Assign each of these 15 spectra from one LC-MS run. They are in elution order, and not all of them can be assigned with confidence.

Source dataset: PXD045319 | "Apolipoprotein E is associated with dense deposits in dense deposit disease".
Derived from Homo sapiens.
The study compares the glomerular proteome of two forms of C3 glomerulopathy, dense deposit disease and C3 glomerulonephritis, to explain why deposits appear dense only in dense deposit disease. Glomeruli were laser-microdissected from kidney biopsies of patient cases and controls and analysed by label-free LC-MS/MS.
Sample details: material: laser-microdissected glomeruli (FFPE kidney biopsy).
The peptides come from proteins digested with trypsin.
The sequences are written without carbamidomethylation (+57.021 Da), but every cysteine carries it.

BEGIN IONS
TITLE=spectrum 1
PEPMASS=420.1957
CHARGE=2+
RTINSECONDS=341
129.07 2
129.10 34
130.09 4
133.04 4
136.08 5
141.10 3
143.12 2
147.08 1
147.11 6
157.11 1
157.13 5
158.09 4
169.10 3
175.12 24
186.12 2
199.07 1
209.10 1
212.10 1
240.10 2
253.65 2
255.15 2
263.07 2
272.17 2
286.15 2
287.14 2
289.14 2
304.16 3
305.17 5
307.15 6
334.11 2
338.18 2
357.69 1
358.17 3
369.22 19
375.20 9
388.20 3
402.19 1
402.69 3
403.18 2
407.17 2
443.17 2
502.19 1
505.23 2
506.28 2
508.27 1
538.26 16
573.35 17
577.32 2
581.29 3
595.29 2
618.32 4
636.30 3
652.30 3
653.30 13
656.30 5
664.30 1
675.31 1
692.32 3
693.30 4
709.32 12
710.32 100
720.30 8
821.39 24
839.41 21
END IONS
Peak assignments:
y1 175.12
y2 272.17
y3 369.22
y4 506.28
y4²⁺ 253.65
y5 577.32
b2 263.07
b3 334.11
y1-H2O 157.11
y1-NH3 158.09
y2-NH3 255.15
b2-CH4SO 199.07
b4-CH4SO 407.17
Candidate peptides:
  M[Oxidation]DAHPPR (probable)
Mods: oxidation on M1 | Formula: C34H54N12O11S | Cleavages seen: 5 of 6 | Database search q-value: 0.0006 | Observed mass: 838.377 Da
Probable second peptide in the scan: KGNYAER, 2+, precursor 419.21. Ions: b2 186.12, y2 304.16, y3 375.20, y4 538.26, y5 652.30, y6 709.32

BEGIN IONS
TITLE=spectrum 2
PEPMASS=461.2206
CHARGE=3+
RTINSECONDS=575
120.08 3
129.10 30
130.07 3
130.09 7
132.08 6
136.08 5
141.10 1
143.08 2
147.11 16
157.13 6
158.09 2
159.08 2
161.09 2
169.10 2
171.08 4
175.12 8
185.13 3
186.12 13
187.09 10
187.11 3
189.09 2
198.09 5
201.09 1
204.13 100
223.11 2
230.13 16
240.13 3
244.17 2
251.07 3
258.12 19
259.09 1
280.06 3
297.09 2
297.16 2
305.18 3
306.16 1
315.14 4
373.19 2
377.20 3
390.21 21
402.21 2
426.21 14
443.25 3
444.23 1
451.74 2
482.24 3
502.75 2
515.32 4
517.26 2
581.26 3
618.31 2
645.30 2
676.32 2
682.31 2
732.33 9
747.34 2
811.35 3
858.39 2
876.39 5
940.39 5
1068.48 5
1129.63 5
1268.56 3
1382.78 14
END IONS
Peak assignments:
y1 175.12
y2 306.16
y3 377.20
y5 581.26
y6 682.31
y7 811.35
y8 940.39
y9 1068.48
y11 1268.56
b2 185.13
y1-NH3 158.09
y5-CH4SO 517.26
y6-CH4SO 618.31
y8-CH4SO 876.39
a2 157.13
Candidate peptides:
  LAEKEETGM[Oxidation]AMR (probable)
Mods: oxidation on M9 | Formula: C55H96N16O21S2 | Cleavages seen: 10 of 11 | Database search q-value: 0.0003 | Observed mass: 1380.640 Da

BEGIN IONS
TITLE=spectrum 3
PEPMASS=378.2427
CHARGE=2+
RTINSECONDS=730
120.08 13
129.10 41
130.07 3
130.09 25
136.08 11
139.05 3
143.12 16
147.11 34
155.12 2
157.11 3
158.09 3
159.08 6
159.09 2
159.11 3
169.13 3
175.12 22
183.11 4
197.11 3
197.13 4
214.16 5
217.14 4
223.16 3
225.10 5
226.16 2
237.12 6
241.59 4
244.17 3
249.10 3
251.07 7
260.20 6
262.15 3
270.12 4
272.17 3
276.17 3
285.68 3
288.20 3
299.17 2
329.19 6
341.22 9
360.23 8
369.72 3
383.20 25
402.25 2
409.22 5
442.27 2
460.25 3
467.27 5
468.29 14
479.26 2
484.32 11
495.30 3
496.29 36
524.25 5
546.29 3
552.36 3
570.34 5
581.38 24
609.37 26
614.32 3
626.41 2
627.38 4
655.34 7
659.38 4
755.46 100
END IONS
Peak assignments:
y1 147.11
y2 260.20
y6 627.38
b2 226.16
b5 496.29
b6 609.37
y1-H2O 129.10
y1-NH3 130.09
b5-NH3 479.26
a5 468.29
a6 581.38
Candidate peptides:
  KPGNVLK (likely)
Observed mass: 754.471 Da

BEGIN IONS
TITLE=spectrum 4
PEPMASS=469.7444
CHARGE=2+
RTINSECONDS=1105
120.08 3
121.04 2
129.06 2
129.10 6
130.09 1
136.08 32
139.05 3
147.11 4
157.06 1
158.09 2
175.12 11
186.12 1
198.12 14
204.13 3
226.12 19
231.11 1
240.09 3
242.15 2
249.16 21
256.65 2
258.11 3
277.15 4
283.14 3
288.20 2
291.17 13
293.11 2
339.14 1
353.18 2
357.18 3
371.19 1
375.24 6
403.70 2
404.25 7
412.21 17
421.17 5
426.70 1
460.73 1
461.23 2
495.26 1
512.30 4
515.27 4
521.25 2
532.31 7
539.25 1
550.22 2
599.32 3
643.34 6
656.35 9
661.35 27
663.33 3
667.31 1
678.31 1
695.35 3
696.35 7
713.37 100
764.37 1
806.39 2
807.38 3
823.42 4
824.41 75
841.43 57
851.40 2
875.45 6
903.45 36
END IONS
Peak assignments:
y1 175.12
y6 656.35
y7 713.37
y8 841.43
b2 226.12
b3 283.14
b8 764.37
y1-NH3 158.09
y7-NH3 696.35
y8-H2O 823.42
y8-NH3 824.41
y8-H2O²⁺ 412.21
a2 198.12
prec-NH3²⁺ 461.23
Candidate peptides:
  PQGSTVHGR (possible)
  QPGSTVHGR (unlikely)
Observed mass: 937.474 Da
Probable second peptide in the scan: LYEQLSGK, 2+, precursor 469.25. Ions: y1 147.11, y2 204.13, b2 277.15, y3 291.17, y4 404.25, y5 532.31, y6 661.35

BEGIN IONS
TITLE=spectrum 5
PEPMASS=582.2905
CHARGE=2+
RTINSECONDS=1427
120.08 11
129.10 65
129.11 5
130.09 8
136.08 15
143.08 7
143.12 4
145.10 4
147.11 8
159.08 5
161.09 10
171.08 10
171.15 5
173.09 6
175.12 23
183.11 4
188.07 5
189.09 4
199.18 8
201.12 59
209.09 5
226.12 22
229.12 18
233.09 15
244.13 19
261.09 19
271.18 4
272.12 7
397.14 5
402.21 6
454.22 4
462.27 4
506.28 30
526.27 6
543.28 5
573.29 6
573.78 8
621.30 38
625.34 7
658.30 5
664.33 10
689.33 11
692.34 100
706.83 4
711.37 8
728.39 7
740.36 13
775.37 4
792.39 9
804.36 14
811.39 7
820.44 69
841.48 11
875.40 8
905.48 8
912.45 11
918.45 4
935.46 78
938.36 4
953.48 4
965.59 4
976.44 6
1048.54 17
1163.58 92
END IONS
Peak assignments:
y1 175.12
y4 506.28
y5 621.30
y6 692.34
y7 820.44
y8 935.46
y9 1048.54
b2 229.12
b5 543.28
b6 658.30
y7-NH3²⁺ 402.21
a2 201.12
prec-NH3²⁺ 573.78
prec 1163.58
int(DK) 244.13
imm R 129.11
Candidate peptides:
  DLDKADSMIR (confident)
Mods: none | Formula: C47H82N14O18S | Cleavages seen: 7 of 9 | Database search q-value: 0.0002 | Observed mass: 1162.566 Da

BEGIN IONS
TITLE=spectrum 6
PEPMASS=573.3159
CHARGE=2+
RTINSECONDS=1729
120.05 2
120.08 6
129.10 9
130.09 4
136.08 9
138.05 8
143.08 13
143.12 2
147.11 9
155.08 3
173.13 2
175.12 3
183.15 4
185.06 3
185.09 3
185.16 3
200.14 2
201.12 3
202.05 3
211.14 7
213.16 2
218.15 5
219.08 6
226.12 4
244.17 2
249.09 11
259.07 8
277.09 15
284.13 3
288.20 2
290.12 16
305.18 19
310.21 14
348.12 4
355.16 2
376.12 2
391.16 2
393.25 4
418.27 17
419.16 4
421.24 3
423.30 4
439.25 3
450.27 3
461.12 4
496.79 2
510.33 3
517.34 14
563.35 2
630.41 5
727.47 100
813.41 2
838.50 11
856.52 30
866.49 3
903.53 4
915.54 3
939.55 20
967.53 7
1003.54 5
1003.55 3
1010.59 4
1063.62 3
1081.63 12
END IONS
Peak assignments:
y1 147.11
y2 218.15
y3 305.18
y4 418.27
y5 517.34
y6 630.41
y7 727.47
y8 856.52
y9 1003.55
b2 143.08
b3 290.12
b4 419.16
y1-H2O 129.10
y1-NH3 130.09
y2-H2O 200.14
y2-NH3 201.12
y8-H2O 838.50
y9-CH4SO 939.55
y10-CH4SO 1010.59
b3-CH4SO 226.12
b4-CH4SO 355.16
a4 391.16
int(PI-CO) 183.15
int(IV-CO) 185.16
int(PI) 211.14
int(IV) 213.16
int(AM[Oxidation]) 219.08
int(M[Oxidation]E-CO) 249.09
int(M[Oxidation]E-H2O) 259.07
int(M[Oxidation]E) 277.09
int(PIV) 310.21
int(AM[Oxidation]E) 348.12
int(PIVI) 423.30
int(EPIV) 439.25
int(PIVIS) 510.33
Candidate peptides:
  AAM[Oxidation]EPIVISAK (confident)
Mods: oxidation on M3 | Formula: C50H88N12O16S | Cleavages seen: 9 of 10 | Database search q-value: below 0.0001 | Observed mass: 1144.617 Da

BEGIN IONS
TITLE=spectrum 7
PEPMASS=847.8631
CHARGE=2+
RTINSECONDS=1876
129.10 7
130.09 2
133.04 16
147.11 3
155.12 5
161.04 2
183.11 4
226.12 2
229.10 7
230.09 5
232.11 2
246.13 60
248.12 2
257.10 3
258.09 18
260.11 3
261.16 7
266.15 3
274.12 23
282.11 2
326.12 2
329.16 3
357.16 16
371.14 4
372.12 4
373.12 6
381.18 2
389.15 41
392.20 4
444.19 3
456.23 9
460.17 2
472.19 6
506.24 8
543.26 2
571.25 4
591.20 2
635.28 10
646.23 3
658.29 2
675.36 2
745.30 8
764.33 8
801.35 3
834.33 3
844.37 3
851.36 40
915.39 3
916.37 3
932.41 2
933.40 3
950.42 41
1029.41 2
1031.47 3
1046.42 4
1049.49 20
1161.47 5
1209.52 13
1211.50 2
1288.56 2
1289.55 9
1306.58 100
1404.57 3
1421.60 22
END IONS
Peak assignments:
y1 147.11
y2 261.16
y3 392.20
y4 506.24
y5 635.28
y6 764.33
y7 851.36
y8 950.42
y9 1049.49
y10 1209.52
y11 1306.58
y12 1421.60
b2 274.12
b3 389.15
b5 646.23
b6 745.30
b7 844.37
y1-H2O 129.10
y1-NH3 130.09
y7-NH3 834.33
y8-H2O 932.41
y8-NH3 933.40
y11-H2O 1288.56
y11-NH3 1289.55
y12-NH3 1404.57
b3-H2O 371.14
a1 133.04
a2 246.13
int(PC-CO) 230.09
int(PC) 258.09
int(PCV) 357.16
int(DPC) 373.12
int(PCVV) 456.23
int(SEEN) 460.17
int(DPCV) 472.19
int(PCVVS) 543.26
Candidate peptides:
  CLDPCVVSEENMNK (confident)
Mods: only the fixed ones | Formula: C67H111N19O26S3 | Cleavages seen: 12 of 13 | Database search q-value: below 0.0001 | Observed mass: 1693.712 Da

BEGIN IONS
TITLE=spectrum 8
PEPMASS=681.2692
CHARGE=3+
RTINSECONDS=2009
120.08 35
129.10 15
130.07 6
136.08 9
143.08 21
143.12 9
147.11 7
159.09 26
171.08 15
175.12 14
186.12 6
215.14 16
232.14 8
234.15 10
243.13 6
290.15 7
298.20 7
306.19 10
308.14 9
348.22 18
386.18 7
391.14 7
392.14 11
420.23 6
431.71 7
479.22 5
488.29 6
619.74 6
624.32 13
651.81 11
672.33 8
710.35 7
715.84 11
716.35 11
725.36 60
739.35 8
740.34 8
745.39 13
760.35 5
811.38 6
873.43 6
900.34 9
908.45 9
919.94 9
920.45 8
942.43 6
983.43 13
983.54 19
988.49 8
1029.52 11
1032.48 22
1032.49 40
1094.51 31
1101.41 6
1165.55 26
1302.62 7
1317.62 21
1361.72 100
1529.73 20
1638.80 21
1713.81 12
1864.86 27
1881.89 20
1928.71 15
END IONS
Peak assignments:
y1 147.11
y2 234.15
y3 420.23
y5 624.32
y6 739.35
y10²⁺ 619.74
y15²⁺ 900.34
y16 1928.71
b2 243.13
b9 1101.41
y1-H2O 129.10
a2 215.14
imm F 120.08
imm W 159.09
Candidate peptides:
  IEGDEEMHCSDDGFWSK (confident)
Mods: only the fixed ones | Formula: C85H120N22O33S2 | Cleavages seen: 9 of 16 | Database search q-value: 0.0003 | Observed mass: 2040.786 Da

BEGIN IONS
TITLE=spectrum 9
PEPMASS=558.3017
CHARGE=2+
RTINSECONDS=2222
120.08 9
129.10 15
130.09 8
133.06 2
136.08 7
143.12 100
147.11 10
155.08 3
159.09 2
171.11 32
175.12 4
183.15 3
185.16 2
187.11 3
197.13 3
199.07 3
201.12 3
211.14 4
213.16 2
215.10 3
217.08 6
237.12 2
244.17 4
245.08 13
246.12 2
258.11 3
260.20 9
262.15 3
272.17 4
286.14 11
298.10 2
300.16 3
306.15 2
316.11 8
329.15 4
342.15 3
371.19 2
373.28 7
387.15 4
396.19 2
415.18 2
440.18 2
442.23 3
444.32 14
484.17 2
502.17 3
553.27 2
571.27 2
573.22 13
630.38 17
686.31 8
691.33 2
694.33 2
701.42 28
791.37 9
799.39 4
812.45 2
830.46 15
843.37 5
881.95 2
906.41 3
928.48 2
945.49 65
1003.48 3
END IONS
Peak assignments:
y1 147.11
y2 260.20
y3 373.28
y4 444.32
y6 630.38
y7 701.42
y8 830.46
y9 945.49
b2 171.11
b3 286.14
b4 415.18
y1-H2O 129.10
y1-NH3 130.09
y8-H2O 812.45
a2 143.12
int(VD-CO) 187.11
int(VD) 215.10
int(DE-CO) 217.08
int(DE) 245.08
int(AAD) 258.11
int(DEA-H2O) 298.10
int(DAL) 300.16
int(DEA) 316.11
int(AADA) 329.15
int(ADAL) 371.19
Candidate peptides:
  AVDEAADALLK (confident)
Mods: none | Formula: C48H82N12O18 | Cleavages seen: 8 of 10 | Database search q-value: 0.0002 | Observed mass: 1114.589 Da

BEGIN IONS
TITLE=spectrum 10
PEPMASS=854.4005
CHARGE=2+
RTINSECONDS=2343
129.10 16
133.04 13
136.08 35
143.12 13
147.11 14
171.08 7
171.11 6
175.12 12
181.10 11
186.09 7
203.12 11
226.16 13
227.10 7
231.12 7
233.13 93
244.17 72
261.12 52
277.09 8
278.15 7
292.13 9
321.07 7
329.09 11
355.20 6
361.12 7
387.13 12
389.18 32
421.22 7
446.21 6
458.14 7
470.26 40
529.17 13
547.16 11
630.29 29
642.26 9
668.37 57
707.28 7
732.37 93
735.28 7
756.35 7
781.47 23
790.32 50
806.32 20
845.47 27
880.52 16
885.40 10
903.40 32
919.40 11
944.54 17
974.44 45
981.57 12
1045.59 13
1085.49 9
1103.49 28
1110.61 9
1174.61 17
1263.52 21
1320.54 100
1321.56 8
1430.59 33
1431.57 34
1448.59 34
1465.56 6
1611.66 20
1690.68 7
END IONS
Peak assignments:
y1 175.12
y3 421.22
y6 732.37
y7 845.47
y8 944.54
y9 1045.59
y10 1174.61
y6-CH4SO 668.37
y9-CH4SO 981.57
y10-CH4SO 1110.61
Candidate peptides:
  GAEEM[Oxidation]ETVIPVDVM[Oxidation]R (probable)
Mods: oxidation on M5 and oxidation on M14 | Formula: C70H118N18O27S2 | Cleavages seen: 7 of 14 | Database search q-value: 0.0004 | Observed mass: 1706.786 Da

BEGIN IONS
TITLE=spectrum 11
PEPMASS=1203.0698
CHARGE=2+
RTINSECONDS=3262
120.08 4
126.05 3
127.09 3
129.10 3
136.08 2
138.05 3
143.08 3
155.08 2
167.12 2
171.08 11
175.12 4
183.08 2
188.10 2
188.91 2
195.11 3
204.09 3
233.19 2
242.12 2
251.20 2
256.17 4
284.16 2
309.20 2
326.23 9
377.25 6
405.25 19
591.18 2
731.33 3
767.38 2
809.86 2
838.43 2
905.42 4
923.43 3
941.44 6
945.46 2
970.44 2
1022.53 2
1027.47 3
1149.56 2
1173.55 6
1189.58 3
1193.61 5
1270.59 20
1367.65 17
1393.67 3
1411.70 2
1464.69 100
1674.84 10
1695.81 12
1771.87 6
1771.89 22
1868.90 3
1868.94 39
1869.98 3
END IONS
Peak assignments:
y1 175.12
y10 1173.55
y11 1270.59
y12 1367.65
y13 1464.69
y15 1674.84
y16 1771.89
y17 1868.94
b10 941.44
b10-H2O 923.43
int(PP-CO) 167.12
int(PP) 195.11
int(PPPL) 405.25
Candidate peptides:
  GSSMSSPPPLPPPPPMSPSWSER (probable)
Mods: none | Formula: C106H161N27O33S2 | Cleavages seen: 8 of 22 | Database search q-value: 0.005 | Observed mass: 2404.125 Da

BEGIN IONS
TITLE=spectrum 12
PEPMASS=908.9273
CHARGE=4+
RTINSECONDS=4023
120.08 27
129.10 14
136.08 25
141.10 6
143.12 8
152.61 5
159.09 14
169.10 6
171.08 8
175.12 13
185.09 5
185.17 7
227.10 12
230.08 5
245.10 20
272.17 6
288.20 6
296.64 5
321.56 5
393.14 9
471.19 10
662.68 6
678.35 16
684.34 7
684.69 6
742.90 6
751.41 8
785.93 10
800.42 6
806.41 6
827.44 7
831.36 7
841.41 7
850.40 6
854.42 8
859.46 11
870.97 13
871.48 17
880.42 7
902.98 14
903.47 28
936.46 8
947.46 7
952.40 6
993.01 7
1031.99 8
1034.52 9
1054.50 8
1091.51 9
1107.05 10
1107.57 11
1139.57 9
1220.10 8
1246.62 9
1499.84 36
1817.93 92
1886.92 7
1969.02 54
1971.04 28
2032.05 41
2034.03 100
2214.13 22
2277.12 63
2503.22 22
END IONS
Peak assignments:
y1 175.12
y13 1499.84
y14²⁺ 785.93
y15²⁺ 859.46
y16²⁺ 902.98
y20 2277.12
y22 2503.22
y30⁴⁺ 880.42
b2 230.08
b3 393.14
imm F 120.08
imm Y 136.08
imm W 159.09
Candidate peptides:
  NDYSYWLSTPEPMPM[Oxidation]SM[Oxidation]APITGENIRPFISR (possible)
  NDYSYWLSTPEPM[Oxidation]PMSM[Oxidation]APITGENIRPFISR (unlikely)
Observed mass: 3631.680 Da

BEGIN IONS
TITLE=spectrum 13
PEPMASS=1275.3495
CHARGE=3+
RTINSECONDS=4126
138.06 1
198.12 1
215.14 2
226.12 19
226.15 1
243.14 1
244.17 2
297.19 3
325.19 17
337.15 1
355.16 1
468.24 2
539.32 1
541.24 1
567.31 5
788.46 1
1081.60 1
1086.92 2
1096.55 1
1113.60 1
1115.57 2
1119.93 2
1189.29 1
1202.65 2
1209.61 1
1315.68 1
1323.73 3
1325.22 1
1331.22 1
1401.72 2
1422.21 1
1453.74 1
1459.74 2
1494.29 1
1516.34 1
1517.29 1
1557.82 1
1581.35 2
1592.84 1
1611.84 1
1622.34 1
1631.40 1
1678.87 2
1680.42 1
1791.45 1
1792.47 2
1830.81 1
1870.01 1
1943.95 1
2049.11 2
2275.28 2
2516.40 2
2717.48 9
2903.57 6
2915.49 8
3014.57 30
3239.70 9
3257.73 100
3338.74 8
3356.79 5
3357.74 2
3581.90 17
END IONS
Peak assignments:
y2 244.17
y5²⁺ 297.19
y12 1315.68
y19 2049.11
y20²⁺ 1081.60
y21 2275.28
y22²⁺ 1202.65
y24²⁺ 1323.73
y25 2717.48
y26 2903.57
y29 3257.73
y30 3356.79
y32 3581.90
y32²⁺ 1791.45
b4 468.24
b5 567.31
y29-H2O 3239.70
y30-H2O 3338.74
a2 215.14
a5 539.32
int(PQ-CO) 198.12
int(PQ) 226.12
int(PQV) 325.19
int(EPQ-H2O) 337.15
int(EPQ) 355.16
int(PEQW) 541.24
Candidate peptides:
  LEPQVPEQWAELELIVQRPGPVPAHSLCGHLVPK (probable)
Mods: only the fixed ones | Formula: C174H275N47O48S | Cleavages seen: 13 of 33 | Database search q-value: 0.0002 | Observed mass: 3823.027 Da

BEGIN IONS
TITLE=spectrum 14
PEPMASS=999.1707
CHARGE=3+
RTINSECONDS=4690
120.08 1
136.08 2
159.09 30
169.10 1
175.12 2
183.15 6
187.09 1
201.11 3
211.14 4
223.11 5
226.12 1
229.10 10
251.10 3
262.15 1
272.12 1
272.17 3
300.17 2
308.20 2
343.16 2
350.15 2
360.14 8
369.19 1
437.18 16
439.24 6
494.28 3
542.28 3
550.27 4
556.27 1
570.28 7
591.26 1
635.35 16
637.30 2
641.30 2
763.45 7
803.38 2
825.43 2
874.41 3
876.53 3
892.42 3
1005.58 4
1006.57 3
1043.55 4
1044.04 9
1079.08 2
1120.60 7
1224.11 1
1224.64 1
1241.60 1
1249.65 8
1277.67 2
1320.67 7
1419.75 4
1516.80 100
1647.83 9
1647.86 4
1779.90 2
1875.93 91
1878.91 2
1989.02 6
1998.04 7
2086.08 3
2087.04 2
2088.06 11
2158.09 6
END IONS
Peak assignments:
y1 175.12
y2 262.15
y5 635.35
y6 763.45
y7 876.53
y8 1005.58
y9 1120.60
y10 1249.65
y11 1320.67
y12 1419.75
y13 1516.80
y14 1647.83
y17 1989.02
y18 2086.08
y18²⁺ 1043.55
y19²⁺ 1079.08
b2 251.10
b3 437.18
b4 550.27
b5 637.30
b17 1875.93
y8-H2O²⁺ 494.28
b8-H2O 892.42
a2 223.11
int(AP) 169.10
int(PL-CO) 183.15
int(PM-CO) 201.11
int(PL) 211.14
int(PM) 229.10
int(WL-CO) 272.17
int(WL) 300.17
int(PLP) 308.20
int(YW) 350.15
int(PMM) 360.14
int(PLPM) 439.24
int(PMMPV) 556.27
int(PLPMM) 570.28
imm Y 136.08
imm W 159.09
Candidate peptides:
  SYWLSTTAPLPMMPVAEDEIKPYISR (confident)
Mods: none | Formula: C137H211N31O40S2 | Cleavages seen: 19 of 25 | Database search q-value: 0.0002 | Observed mass: 2994.490 Da

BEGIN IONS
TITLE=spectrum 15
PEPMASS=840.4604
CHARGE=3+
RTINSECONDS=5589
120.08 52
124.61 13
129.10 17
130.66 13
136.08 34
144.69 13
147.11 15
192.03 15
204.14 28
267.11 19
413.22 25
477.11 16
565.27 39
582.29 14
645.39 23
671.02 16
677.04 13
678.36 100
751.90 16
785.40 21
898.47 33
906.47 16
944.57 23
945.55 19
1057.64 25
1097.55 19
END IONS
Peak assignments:
y1 147.11
y2 204.14
y6 645.39
y8 944.57
y9 1057.64
b2 267.11
b5 565.27
b6 678.36
b10²⁺ 582.29
y1-H2O 129.10
Candidate peptides:
  HEANLLPMKEDLALWLTNLLGK (probable)
Mods: none | Formula: C115H187N29O32S | Cleavages seen: 9 of 21 | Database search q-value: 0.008 | Observed mass: 2518.359 Da